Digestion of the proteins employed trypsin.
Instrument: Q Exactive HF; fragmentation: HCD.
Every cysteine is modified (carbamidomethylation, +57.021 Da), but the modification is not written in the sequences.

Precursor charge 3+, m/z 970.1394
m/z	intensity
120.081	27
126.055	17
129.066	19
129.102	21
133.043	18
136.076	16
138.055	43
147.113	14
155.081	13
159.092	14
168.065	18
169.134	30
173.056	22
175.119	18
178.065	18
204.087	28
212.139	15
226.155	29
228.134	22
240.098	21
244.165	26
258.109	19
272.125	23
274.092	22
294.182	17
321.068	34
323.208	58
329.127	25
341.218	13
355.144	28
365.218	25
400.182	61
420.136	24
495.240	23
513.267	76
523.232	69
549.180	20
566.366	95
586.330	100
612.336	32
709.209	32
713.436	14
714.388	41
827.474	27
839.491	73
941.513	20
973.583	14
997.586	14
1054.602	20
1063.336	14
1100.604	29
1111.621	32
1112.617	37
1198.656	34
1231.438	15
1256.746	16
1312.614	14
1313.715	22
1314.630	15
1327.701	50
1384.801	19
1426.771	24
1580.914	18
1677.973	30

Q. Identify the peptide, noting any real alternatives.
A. CCVECPPCPAPPVAGPSVFLFPPKPK, near certain

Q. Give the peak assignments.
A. 147.113 y1; 244.165 y2; 566.366 y5; 713.436 y6; 973.583 y8; 1256.746 y11; 1384.801 y13; 1580.914 y15; 1677.973 y16; 839.491 y16++; 1100.604 y21++; 321.068 b2; 420.136 b3; 549.180 b4; 709.209 b5; 1063.336 b8; 1231.438 b10; 129.102 y1-H2O; 226.155 y2-H2O; 133.043 a1; 228.134 int(VAG); 294.182 int(PPV); 323.208 int(PPK); 329.127 int(CPA); 355.144 int(CPP); 365.218 int(APPV); 523.232 int(PPCPA); 120.081 imm(F)

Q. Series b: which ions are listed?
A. b2, b3, b4, b5, b8 and b10.